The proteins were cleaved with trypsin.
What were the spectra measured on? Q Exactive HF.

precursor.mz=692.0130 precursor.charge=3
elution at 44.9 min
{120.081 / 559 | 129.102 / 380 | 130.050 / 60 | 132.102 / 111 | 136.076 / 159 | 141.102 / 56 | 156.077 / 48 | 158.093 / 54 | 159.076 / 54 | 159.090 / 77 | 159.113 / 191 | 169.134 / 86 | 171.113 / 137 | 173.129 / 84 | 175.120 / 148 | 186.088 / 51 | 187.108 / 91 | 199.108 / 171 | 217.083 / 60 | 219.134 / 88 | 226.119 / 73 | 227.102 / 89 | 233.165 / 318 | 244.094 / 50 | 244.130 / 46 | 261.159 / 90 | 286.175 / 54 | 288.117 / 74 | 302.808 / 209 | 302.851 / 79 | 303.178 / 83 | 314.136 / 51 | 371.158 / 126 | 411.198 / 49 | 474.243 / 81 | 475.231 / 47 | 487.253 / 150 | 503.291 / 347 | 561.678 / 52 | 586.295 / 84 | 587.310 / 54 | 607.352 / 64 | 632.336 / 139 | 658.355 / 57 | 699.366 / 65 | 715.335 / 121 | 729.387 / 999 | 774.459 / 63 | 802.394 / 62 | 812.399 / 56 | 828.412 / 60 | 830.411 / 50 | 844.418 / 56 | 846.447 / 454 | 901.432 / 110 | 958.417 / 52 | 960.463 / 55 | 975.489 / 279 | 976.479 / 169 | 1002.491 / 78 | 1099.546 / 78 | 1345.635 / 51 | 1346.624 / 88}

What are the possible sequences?
FISRINDEPTGDPESLAGR
Confidence in the match: very strong
Other candidates: none

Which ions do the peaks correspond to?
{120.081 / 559 imm. F | 129.102 / 380 unassigned | 130.050 / 60 unassigned | 132.102 / 111 unassigned | 136.076 / 159 unassigned | 141.102 / 56 unassigned | 156.077 / 48 unassigned | 158.093 / 54 y1-NH3+ | 159.076 / 54 int. TG | 159.090 / 77 unassigned | 159.113 / 191 unassigned | 169.134 / 86 unassigned | 171.113 / 137 int. PT-CO | 173.129 / 84 unassigned | 175.120 / 148 y1+ | 186.088 / 51 unassigned | 187.108 / 91 unassigned | 199.108 / 171 int. PT | 217.083 / 60 int. ES | 219.134 / 88 unassigned | 226.119 / 73 unassigned | 227.102 / 89 int. EP | 233.165 / 318 a2+ | 244.094 / 50 unassigned | 244.130 / 46 unassigned | 261.159 / 90 b2+ | 286.175 / 54 unassigned | 288.117 / 74 unassigned | 302.808 / 209 unassigned | 302.851 / 79 unassigned | 303.178 / 83 y3+ | 314.136 / 51 int. PES | 371.158 / 126 int. PTGD | 411.198 / 49 unassigned | 474.243 / 81 unassigned | 475.231 / 47 unassigned | 487.253 / 150 unassigned | 503.291 / 347 y5+ | 561.678 / 52 unassigned | 586.295 / 84 unassigned | 587.310 / 54 b10++ | 607.352 / 64 unassigned | 632.336 / 139 y6+ | 658.355 / 57 unassigned | 699.366 / 65 unassigned | 715.335 / 121 unassigned | 729.387 / 999 y7+ | 774.459 / 63 unassigned | 802.394 / 62 unassigned | 812.399 / 56 unassigned | 828.412 / 60 unassigned | 830.411 / 50 unassigned | 844.418 / 56 y8+ | 846.447 / 454 b7+ | 901.432 / 110 y9+ | 958.417 / 52 unassigned | 960.463 / 55 unassigned | 975.489 / 279 b8+ | 976.479 / 169 unassigned | 1002.491 / 78 y10+ | 1099.546 / 78 y11+ | 1345.635 / 51 b12+ | 1346.624 / 88 unassigned}

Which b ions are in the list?
b2, b7, b8, b10 and b12.

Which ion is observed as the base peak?
The signal at m/z 729.387 corresponds to y7+, namely the last 7 residues (PESLAGR), charge 1+.